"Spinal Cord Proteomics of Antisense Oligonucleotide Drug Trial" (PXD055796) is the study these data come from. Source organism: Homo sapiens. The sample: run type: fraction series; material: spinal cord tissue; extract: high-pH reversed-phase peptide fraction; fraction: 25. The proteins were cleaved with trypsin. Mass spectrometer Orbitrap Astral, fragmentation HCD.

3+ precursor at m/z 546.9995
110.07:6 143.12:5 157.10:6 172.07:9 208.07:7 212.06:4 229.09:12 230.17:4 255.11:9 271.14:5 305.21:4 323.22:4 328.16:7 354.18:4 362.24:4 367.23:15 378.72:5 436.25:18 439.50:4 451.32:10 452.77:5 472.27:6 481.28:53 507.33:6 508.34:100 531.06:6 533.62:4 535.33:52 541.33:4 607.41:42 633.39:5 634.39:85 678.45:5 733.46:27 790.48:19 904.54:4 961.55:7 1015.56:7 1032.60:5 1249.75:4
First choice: (+304.21)-MVVVGNGAVGK(+304.21) - 99%
Monoisotopic mass: 1637.9784 Da
Explained intensity: 74%
Measured neutral mass: 1637.977 Da
Order not shown by the fragments: none
Peak annotations:
mz,ion
451.32,y1
508.34,y2
607.41,y3
678.45,y4
436.25,b1
535.33,b2
634.39,b3
733.46,b4
790.48,b5
904.54,b6
961.55,b7
1032.60,b8
1015.56,b8-NH3
507.33,a2
541.33,parent-NH3+++
157.10,internal-VG
172.07,internal-GN
229.09,internal-GNG
271.14,internal-VGN
328.16,internal-VGNG
305.21,intact tag